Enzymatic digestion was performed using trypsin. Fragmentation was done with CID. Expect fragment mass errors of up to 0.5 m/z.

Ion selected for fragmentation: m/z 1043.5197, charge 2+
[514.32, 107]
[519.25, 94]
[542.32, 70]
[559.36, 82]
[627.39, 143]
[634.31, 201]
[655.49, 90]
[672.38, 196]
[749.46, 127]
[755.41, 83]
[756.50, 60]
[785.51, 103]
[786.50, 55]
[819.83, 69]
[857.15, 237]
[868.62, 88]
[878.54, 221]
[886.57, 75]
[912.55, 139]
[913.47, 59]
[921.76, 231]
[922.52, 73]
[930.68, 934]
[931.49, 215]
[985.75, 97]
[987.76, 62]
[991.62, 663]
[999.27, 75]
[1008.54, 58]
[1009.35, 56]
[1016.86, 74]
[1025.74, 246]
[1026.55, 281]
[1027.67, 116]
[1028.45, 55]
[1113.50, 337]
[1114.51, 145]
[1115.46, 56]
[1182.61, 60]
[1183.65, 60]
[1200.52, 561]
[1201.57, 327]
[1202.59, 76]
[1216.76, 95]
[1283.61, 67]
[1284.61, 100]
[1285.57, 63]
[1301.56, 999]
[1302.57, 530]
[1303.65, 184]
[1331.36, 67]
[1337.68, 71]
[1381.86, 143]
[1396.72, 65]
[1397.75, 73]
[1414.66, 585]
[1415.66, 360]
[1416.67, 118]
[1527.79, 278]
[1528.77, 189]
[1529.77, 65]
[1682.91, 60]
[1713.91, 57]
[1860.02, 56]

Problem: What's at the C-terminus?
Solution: K, lysine.

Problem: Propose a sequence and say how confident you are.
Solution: LIFGQLLTSSNYDDDEKK - firm, 99%

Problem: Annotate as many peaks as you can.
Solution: 519.25: y4, 634.31: y5, 749.46: y6, 912.55: y7, 1026.55: y8, 1113.50: y9, 1200.52: y10, 1301.56: y11, 1414.66: y12, 1527.79: y13, 857.15: y15²⁺, 1860.02: y16, 930.68: y16²⁺, 559.36: b5, 672.38: b6, 785.51: b7, 886.57: b8, 1337.68: b12, 1682.91: b15, 1008.54: y8-H2O, 1182.61: y10-H2O, 1183.65: y10-NH3, 1283.61: y11-H2O, 1284.61: y11-NH3, 1396.72: y12-H2O, 1397.75: y12-NH3, 755.41: y13-H2O²⁺, 542.32: b5-NH3, 655.49: b6-NH3, 868.62: b8-H2O, 786.50: b7 13C, 913.47: y7 13C, 1027.67: y8 13C, 1114.51: y9 13C, 1201.57: y10 13C, 1285.57: y11-NH3 13C, 1302.57: y11 13C, 1415.66: y12 13C, 1528.77: y13 13C